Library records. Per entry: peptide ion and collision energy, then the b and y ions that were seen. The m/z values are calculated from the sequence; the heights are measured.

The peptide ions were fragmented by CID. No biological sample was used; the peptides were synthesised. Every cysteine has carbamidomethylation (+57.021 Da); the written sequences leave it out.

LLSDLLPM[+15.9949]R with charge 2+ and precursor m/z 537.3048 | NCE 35
175.119  1.29 [y1]
227.175  22.61 [b2]
314.207  3.92 [b3]
322.154  1.03 [y2]
323.191  0.46 [y5 2+]
419.207  100.00 [y3]
424.221  6.24 [y7 2+]
429.234  16.11 [b4]
480.763  4.17 [y8 2+]
532.291  13.84 [y4]
542.318  6.13 [b5]
645.375  12.74 [y5]
655.403  58.30 [b6]
752.455  0.64 [b7]
760.402  11.00 [y6]
847.434  99.61 [y7]
899.491  1.95 [b8]
960.518  1.71 [y8]

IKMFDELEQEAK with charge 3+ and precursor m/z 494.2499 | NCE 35
147.113  2.12 [y1]
174.100  0.14 [y3 2+]
187.117  0.80 [b3 2+]
218.150  10.75 [y2]
238.129  2.24 [y4 2+]
242.186  11.49 [b2]
302.650  5.33 [y5 2+]
318.165  8.54 [b5 2+]
347.193  7.19 [y3]
359.193  32.15 [y6 2+]
373.227  5.18 [b3]
382.686  18.37 [b6 2+]
423.714  4.33 [y7 2+]
439.228  31.13 [b7 2+]
475.251  51.27 [y4]
481.227  10.03 [y8 2+]
503.749  3.96 [b8 2+]
520.295  5.40 [b4]
554.761  3.98 [y9 2+]
567.779  4.12 [b9 2+]
604.294  100.00 [y5]
620.282  29.57 [y10 2+]
632.300  12.12 [b10 2+]
635.322  11.47 [b5]
667.818  13.37 [b11 2+]
684.329  13.89 [y11 2+]
717.378  20.63 [y6]
764.365  40.33 [b6]
846.420  1.75 [y7]
877.449  11.74 [b7]
961.447  1.51 [y8]
1006.491  1.75 [b8]
1239.556  0.19 [y10]
1263.593  0.21 [b10]

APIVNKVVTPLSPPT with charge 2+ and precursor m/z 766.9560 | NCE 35
217.118  2.30 [y2]
282.181  1.14 [b3]
314.171  68.51 [y3]
381.250  1.73 [b4]
401.203  12.43 [y4]
411.266  0.10 [b8 2+]
495.293  1.98 [b5]
510.316  0.20 [b10 2+]
514.287  0.37 [y5]
576.835  0.17 [y11 2+]
610.374  2.51 [b12 2+]
611.340  74.27 [y6]
623.388  6.88 [b6]
626.369  0.46 [y12 2+]
658.900  5.69 [b13 2+]
682.911  0.28 [y13 2+]
707.427  3.51 [b14 2+]
712.388  44.58 [y7]
722.456  10.26 [b7]
731.437  0.97 [y14 2+]
811.456  4.06 [y8]
821.524  51.71 [b8]
910.524  4.91 [y9]
922.572  77.69 [b9]
1019.625  1.60 [b10]
1038.619  2.15 [y10]
1132.709  20.70 [b11]
1152.662  6.12 [y11]
1219.741  100.00 [b12]
1251.731  3.67 [y12]
1316.794  0.39 [b13]
1364.815  0.75 [y13]

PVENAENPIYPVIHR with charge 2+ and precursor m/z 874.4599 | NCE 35
312.178  7.15 [y2]
326.171  4.36 [b3]
425.262  5.71 [y3]
440.214  4.81 [b4]
449.269  0.87 [y7 2+]
497.795  0.97 [y8 2+]
511.251  6.24 [b5]
524.330  2.02 [y4]
554.817  1.25 [y9 2+]
619.338  0.41 [y10 2+]
621.383  100.00 [y5]
640.294  13.26 [b6]
654.857  0.72 [y11 2+]
711.878  5.96 [y12 2+]
754.337  16.22 [b7]
776.399  9.93 [y13 2+]
784.446  40.97 [y6]
787.404  1.10 [b14 2+]
825.934  2.67 [y14 2+]
851.389  3.88 [b8]
897.531  6.01 [y7]
964.473  13.20 [b9]
994.583  92.97 [y8]
1108.626  35.11 [y9]
1127.537  31.32 [b10]
1224.589  0.66 [b11]
1237.669  17.07 [y10]
1308.706  5.51 [y11]
1323.658  4.78 [b12]
1422.749  4.92 [y12]
1436.742  5.78 [b13]
1551.791  1.68 [y13]
1573.801  6.45 [b14]
1650.860  0.05 [y14]

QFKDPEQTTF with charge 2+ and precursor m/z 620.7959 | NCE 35
267.134  30.05 [y2]
276.134  9.97 [b2]
308.658  0.06 [b5 2+]
368.182  21.74 [y3]
373.179  1.31 [b6 2+]
404.229  4.17 [b3]
437.209  3.87 [b7 2+]
483.232  5.29 [y8 2+]
487.733  10.66 [b8 2+]
496.240  14.58 [y4]
519.256  14.27 [b4]
538.256  100.00 [b9 2+]
556.767  4.63 [y9 2+]
616.309  0.20 [b5]
625.283  0.08 [y5]
722.336  50.15 [y6]
745.352  7.65 [b6]
837.362  33.79 [y7]
873.410  22.81 [b7]
965.457  25.95 [y8]
974.458  21.40 [b8]
1075.505  1.96 [b9]
1112.526  1.01 [y9]

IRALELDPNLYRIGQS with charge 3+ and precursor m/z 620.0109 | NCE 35
227.660  0.13 [b4 2+]
234.108  2.96 [y2]
270.192  0.83 [b2]
291.130  4.10 [y3]
292.182  0.53 [b5 2+]
341.230  0.41 [b3]
348.724  1.98 [b6 2+]
362.193  2.49 [y6 2+]
404.214  12.36 [y4]
406.237  10.22 [b7 2+]
418.735  8.37 [y7 2+]
454.314  5.80 [b4]
475.756  0.59 [y8 2+]
511.785  16.42 [b9 2+]
524.283  100.00 [y9 2+]
560.315  24.76 [y5]
568.327  69.53 [b10 2+]
581.796  8.53 [y10 2+]
583.356  10.53 [b5]
638.338  1.10 [y11 2+]
649.859  20.00 [b11 2+]
696.440  8.79 [b6]
702.859  1.00 [y12 2+]
723.378  70.36 [y6]
727.909  56.45 [b12 2+]
759.402  0.31 [y13 2+]
784.451  73.34 [b13 2+]
811.467  88.67 [b7]
812.962  43.63 [b14 2+]
836.462  11.25 [y7]
876.991  35.84 [b15 2+]
908.520  0.56 [b8]
950.505  2.50 [y8]
1022.563  11.78 [b9]
1047.558  5.66 [y9]
1135.647  1.43 [b10]
1162.585  0.59 [y10]
1298.710  0.05 [b11]

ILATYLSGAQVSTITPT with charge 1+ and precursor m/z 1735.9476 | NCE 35
619.330  1.65 [y6]
675.408  2.24 [b6]
762.440  1.41 [b7]
819.461  6.66 [b8]
846.457  18.71 [y8]
890.498  9.33 [b9]
917.494  3.71 [y9]
974.515  20.18 [y10]
1018.557  20.94 [b10]
1061.547  21.02 [y11]
1117.625  74.27 [b11]
1174.631  47.17 [y12]
1204.657  16.70 [b12]
1305.705  23.06 [b13]
1337.695  3.18 [y13]
1418.789  100.00 [b14]
1438.742  1.25 [y14]
1519.837  45.87 [b15]
1616.889  4.29 [b16]